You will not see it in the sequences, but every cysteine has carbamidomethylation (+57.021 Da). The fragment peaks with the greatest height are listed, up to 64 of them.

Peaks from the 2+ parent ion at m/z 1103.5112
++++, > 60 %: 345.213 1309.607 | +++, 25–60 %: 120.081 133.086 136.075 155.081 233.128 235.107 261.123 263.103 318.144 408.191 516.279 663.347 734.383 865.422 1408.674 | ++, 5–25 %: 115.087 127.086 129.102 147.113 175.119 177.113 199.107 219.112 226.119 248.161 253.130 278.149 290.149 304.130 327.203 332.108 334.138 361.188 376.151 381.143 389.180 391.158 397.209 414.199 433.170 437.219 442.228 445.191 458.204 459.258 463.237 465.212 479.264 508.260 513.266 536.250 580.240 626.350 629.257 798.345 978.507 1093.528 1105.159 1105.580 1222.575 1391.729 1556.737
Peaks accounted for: imm F 120.081, internal GP-CO 127.086, y1-H2O 129.102, imm Y 136.075, y1 147.113, internal GP 155.081, internal PT 199.107, internal FA 219.112, internal AGP 226.119, internal PY-CO 233.128, a2 235.107, y2 248.161, internal PY 261.123, b2 263.103, internal GPY 318.144, y3-H2O 327.203, internal SED 332.108, b3 334.138, y3 345.213, internal AGPY 389.180, b4 391.158, internal PYF 408.191, y4-NH3 442.228, internal SEDL 445.191, y4 459.258, internal LMAF 463.237, internal GPYF 465.212, y5 516.279, y6 663.347, y7 734.383, b7 798.345, y8 865.422, y9 978.507, y10 1093.528, y11 1222.575, y12 1309.607, y13 1408.674
Putative peptide: DFAGPYFVSEDLMAFGNPTK [high, 99%]
PTMs: none | Molecular formula: C102H144N22O31S | Calculated monoisotopic mass: 2205.0089 Da | Precursor error: -0.5 ppm | Stretches of unproven order: D1-F2, P5-F7

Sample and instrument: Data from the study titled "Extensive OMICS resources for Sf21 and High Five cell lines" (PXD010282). Species in the dataset: Spodoptera frugiperda and Trichoplusia ni. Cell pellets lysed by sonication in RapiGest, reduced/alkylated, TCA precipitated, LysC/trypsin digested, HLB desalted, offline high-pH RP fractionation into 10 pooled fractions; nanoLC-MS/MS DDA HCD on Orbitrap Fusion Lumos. Recorded for this sample: strain: Sf21; material: cells; extract: tryptic peptides, high pH reversed-phase prefractionated; method: MaxQuant Andromeda peak list, HCD FTMS. Peptides were generated by digestion with trypsin. Fragments with a clear isotope pattern were recalculated as singly charged ions.